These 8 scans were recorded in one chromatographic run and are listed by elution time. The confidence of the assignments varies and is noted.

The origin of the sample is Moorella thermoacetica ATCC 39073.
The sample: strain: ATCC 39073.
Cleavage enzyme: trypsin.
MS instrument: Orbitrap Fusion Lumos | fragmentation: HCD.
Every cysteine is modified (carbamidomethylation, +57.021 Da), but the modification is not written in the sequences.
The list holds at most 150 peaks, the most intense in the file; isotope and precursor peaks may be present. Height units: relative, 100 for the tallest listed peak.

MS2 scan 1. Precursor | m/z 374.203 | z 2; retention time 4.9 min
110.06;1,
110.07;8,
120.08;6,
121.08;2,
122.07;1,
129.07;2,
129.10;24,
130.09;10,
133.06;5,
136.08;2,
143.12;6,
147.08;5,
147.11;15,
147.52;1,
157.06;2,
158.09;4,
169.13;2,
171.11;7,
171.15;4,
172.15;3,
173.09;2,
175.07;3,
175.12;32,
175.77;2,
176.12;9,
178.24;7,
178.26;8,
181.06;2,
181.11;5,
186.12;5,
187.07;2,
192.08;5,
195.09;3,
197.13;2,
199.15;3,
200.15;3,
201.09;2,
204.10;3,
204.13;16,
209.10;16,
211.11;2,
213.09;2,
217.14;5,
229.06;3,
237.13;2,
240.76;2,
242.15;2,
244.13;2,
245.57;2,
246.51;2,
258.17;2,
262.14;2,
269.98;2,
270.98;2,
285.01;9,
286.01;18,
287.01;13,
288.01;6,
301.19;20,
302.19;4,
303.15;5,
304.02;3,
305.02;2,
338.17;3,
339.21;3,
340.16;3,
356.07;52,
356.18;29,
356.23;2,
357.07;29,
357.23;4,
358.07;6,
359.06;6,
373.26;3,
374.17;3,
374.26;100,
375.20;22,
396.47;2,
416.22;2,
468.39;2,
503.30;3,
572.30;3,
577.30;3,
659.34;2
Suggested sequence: unknown

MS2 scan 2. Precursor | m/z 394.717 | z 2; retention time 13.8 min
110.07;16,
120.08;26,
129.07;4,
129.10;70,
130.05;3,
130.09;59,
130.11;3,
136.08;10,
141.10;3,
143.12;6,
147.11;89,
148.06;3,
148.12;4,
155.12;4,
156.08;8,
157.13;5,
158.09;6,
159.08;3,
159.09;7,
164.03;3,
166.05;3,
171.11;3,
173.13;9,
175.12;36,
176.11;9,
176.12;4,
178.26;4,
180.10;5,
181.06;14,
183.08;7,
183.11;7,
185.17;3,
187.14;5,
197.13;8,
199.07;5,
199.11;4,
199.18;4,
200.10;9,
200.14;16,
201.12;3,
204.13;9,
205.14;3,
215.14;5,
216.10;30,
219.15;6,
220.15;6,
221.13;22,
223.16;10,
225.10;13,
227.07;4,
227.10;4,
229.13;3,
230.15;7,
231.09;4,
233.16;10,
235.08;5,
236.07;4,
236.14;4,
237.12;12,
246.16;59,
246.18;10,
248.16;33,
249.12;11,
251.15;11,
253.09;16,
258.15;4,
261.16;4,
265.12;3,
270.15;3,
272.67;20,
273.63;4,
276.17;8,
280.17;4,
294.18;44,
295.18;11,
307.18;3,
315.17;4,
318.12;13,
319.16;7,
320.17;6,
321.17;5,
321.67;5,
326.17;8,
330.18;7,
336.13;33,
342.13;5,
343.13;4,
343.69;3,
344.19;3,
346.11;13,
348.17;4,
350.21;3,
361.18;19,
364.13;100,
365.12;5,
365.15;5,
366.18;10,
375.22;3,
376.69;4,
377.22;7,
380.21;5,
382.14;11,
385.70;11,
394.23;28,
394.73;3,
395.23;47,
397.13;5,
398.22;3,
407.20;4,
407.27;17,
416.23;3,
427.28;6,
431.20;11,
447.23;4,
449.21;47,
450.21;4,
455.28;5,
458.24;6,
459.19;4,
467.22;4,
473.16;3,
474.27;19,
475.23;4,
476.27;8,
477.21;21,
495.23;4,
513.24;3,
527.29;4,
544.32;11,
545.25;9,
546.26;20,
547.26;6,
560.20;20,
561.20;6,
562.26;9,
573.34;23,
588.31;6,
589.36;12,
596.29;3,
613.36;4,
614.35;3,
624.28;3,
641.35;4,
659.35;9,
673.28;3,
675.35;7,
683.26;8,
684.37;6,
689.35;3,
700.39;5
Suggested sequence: SQVLDAR (favoured)
Labelled peaks:
* 158.09 = y1-NH3+
* 175.12 = y1+
* 176.12 = y1+ isotope
* 199.07 = b2-NH3+
* 216.10 = b2+
* 229.13 = y2-NH3+
* 246.16 = y2+
* 315.17 = b3+
* 361.18 = y3+
* 474.27 = y4+
* 573.34 = y5+
* 684.37 = y6-NH3+

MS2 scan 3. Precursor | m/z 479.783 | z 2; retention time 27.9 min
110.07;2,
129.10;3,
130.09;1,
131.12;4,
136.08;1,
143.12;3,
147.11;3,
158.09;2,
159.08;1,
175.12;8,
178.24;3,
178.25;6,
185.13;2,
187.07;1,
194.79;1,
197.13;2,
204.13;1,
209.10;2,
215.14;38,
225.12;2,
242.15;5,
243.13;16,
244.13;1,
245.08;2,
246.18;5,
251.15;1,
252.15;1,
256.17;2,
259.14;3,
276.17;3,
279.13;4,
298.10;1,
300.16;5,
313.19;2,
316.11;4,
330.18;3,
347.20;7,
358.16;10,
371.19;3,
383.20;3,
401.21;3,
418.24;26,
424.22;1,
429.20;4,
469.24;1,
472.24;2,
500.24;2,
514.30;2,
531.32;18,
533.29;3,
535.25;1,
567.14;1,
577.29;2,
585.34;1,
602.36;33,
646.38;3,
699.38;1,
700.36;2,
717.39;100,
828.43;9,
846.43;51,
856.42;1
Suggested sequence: LQALATDVK (uncertain)
Labelled peaks:
* 129.10 = y1-H2O+
* 130.09 = y1-NH3+
* 147.11 = y1+
* 225.12 = b2-NH3+
* 242.15 = b2+
* 246.18 = y2+
* 313.19 = b3+
* 533.29 = y5+
* 646.38 = y6+
Looks chimeric with: IEDALAATR, 2+, precursor 480.26. Ions: y1+ 175.12, b2+ 243.13, y2+ 276.17, y3+ 347.20, b3+ 358.16, y4+ 418.24, b4+ 429.20, y5+ 531.32, y6+ 602.36, y7+ 717.39, y8+ 846.43

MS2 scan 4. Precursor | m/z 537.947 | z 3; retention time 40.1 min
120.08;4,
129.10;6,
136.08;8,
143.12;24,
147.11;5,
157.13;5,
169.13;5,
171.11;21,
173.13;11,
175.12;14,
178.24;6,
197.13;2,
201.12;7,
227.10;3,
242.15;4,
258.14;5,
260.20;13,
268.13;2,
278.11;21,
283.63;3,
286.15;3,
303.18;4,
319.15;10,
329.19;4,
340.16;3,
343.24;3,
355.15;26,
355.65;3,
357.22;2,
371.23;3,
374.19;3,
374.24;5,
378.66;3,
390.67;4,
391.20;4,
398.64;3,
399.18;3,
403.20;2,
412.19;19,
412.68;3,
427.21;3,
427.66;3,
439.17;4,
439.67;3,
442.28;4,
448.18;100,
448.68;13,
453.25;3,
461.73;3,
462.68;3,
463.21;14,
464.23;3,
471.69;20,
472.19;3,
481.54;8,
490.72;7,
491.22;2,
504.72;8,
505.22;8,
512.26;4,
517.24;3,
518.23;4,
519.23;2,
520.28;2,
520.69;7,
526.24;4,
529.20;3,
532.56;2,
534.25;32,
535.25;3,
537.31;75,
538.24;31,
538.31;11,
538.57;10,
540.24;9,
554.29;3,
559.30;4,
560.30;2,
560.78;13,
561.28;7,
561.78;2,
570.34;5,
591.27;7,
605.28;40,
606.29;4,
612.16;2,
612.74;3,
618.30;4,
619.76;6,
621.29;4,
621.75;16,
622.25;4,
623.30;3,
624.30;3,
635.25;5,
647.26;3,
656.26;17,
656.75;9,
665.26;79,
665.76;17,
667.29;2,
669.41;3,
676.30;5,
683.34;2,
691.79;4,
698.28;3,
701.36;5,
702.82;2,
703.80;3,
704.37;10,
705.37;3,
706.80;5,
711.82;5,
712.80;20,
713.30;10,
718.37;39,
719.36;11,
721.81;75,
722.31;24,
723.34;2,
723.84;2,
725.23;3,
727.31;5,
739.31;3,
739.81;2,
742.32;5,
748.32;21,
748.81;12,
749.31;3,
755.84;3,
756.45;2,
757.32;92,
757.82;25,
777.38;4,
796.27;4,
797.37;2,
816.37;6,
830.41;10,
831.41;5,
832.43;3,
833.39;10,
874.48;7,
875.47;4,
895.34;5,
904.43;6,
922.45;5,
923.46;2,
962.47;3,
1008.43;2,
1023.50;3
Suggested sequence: AGHVFENTSVQIGPR (uncertain)
Labelled peaks:
* 120.08 = imm F
* 175.12 = y1+
* 329.19 = y3+
* 442.28 = y4+
* 463.21 = b9-H2O++
* 512.26 = b5+
* 570.34 = y5+
* 623.30 = b6-H2O+
* 669.41 = y6+
* 719.36 = b14++
* 756.45 = y7+
Looks chimeric with: TTHITFEPVPTSITGHHDR, 4+, precursor 537.27. Ions: b3+ 340.16, y3+ 427.21, b4+ 453.25, b5+ 554.29, y5+ 621.29, b7+ 830.41, y8+ 922.45, y9+ 1023.50

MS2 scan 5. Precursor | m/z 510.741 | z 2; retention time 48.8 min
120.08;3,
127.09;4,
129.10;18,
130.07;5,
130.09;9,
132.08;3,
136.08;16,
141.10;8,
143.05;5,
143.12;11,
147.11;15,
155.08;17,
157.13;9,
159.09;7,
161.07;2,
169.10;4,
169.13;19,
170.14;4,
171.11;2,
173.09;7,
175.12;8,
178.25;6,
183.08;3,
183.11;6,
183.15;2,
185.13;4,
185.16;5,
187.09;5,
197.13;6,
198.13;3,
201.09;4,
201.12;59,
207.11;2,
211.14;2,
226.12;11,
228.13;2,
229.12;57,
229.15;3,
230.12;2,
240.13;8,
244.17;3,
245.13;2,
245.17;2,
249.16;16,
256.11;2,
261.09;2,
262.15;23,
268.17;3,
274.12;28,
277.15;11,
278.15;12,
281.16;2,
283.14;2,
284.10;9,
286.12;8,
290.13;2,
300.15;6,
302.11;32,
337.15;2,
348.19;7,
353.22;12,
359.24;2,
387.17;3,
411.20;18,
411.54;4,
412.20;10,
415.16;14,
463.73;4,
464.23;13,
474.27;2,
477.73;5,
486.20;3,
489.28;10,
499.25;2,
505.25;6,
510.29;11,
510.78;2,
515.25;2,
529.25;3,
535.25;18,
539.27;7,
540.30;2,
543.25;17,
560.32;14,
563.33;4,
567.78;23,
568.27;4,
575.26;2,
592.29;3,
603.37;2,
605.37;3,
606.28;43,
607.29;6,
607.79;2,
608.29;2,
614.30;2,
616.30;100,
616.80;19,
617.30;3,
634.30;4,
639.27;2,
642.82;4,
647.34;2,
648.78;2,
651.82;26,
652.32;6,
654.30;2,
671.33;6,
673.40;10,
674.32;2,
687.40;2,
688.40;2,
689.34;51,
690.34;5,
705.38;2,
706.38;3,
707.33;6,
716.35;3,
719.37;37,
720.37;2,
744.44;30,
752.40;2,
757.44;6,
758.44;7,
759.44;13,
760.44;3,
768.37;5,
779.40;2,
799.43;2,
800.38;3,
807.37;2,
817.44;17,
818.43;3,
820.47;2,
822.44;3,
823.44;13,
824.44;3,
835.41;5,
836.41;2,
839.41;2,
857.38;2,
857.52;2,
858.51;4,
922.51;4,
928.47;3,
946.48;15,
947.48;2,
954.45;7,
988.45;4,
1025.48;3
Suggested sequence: DWLAASDSR (favoured)
Labelled peaks:
* 159.09 = imm W
* 175.12 = y1+
* 245.13 = y2-NH3+
* 262.15 = y2+
* 274.12 = a2+
* 284.10 = b2-H2O+
* 302.11 = b2+
* 535.25 = y5+
* 539.27 = b5-H2O+
* 606.28 = y6+
* 607.29 = y6+ isotope
* 608.29 = y6+ 2nd isotope
* 719.37 = y7+
* 720.37 = y7+ isotope
Looks chimeric with: YLALAGVASR, 2+, precursor 510.80. Ions: b2+ 277.15, b3+ 348.19, y5+ 489.28, y6+ 560.32, y7+ 673.40, y8+ 744.44, b8+ 759.44, y9+ 857.52

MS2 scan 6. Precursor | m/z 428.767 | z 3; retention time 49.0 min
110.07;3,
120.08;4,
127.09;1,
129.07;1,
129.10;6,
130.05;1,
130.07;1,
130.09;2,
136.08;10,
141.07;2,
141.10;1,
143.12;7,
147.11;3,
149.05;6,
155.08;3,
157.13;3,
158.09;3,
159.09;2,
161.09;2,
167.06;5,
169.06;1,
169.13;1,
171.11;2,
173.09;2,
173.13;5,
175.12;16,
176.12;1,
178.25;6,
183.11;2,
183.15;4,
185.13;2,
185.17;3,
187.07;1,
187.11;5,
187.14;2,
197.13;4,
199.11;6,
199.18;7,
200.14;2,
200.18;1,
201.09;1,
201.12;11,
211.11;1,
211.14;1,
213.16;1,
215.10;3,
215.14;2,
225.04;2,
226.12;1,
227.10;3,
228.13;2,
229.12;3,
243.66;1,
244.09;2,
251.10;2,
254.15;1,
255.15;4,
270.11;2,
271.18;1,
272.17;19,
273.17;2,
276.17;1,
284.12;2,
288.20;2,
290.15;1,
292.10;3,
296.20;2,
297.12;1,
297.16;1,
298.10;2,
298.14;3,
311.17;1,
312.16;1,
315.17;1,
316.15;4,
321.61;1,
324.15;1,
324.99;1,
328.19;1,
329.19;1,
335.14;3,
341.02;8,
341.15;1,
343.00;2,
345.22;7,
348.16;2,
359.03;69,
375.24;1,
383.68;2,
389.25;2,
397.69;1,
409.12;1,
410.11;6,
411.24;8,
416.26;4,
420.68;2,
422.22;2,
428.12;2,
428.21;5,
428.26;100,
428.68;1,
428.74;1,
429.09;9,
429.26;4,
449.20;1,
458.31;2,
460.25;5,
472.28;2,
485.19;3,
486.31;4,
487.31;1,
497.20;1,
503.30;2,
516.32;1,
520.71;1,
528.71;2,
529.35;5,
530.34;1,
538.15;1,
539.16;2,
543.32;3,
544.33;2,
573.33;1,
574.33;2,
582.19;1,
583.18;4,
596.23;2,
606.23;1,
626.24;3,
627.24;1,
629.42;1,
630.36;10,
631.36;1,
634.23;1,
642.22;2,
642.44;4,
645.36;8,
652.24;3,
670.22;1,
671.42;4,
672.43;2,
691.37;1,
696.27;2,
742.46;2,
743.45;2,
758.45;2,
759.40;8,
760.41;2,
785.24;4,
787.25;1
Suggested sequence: no peptide assigned

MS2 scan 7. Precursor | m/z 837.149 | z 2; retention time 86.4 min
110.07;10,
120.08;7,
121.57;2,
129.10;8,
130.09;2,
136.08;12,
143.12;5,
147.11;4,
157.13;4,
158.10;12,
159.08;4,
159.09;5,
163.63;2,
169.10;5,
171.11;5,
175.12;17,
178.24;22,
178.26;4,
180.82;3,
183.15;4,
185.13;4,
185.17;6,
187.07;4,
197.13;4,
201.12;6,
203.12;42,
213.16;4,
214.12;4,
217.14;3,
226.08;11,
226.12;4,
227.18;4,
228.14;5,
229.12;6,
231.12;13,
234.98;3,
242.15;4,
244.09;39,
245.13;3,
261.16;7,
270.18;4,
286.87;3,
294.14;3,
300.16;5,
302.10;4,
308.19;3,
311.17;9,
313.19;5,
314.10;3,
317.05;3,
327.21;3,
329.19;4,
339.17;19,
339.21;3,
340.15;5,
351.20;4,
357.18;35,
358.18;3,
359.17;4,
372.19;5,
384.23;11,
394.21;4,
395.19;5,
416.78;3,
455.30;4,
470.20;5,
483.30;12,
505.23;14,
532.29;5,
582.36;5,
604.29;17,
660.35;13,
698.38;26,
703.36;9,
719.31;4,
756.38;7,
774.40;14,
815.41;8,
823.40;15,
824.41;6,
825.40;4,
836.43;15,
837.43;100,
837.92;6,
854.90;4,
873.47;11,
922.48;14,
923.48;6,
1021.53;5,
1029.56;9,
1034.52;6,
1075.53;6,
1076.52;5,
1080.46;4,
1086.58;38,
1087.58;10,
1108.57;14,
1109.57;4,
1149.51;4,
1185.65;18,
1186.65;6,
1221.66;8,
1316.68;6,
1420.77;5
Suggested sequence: unidentified
Seems to contain ions of: ENLMVGGVVAVVDENK, 2+, precursor 836.93. Ions: y1+ 147.11, b2+ 244.09, y2+ 261.16, b3+ 357.18, y4+ 505.23, y5+ 604.29, y6+ 703.36, y7+ 774.40, y8+ 873.47, y10+ 1029.56, y11+ 1086.58, y12+ 1185.65, y13+ 1316.68

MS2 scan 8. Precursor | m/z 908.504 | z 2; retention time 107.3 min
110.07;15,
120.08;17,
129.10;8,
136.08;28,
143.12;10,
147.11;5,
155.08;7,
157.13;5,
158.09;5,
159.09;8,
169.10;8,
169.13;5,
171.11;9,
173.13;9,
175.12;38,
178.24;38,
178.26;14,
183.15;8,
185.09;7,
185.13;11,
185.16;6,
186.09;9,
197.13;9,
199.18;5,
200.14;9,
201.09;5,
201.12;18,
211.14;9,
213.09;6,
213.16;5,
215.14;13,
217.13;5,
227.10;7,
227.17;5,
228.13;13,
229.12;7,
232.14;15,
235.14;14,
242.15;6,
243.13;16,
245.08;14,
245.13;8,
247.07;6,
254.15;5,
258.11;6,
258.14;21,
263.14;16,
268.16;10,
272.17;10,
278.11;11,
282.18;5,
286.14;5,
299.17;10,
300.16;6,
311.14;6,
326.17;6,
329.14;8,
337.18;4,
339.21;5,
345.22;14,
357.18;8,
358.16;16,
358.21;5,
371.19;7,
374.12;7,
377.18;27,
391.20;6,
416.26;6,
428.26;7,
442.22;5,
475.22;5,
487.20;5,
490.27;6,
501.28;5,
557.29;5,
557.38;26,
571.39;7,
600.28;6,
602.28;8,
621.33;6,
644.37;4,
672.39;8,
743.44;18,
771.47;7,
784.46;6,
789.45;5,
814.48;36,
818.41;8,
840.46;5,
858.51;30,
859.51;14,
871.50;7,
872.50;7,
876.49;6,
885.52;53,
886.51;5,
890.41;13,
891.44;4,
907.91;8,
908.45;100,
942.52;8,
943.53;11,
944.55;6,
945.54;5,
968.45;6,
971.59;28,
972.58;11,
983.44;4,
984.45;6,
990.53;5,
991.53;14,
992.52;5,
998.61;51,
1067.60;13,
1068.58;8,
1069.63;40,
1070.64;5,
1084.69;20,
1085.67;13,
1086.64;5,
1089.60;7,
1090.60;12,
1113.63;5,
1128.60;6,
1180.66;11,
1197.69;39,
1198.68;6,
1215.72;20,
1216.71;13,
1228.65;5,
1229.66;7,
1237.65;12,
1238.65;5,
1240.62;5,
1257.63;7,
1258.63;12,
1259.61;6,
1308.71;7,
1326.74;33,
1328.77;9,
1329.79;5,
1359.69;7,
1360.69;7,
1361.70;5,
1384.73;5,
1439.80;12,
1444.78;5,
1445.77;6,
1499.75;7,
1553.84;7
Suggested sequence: unassigned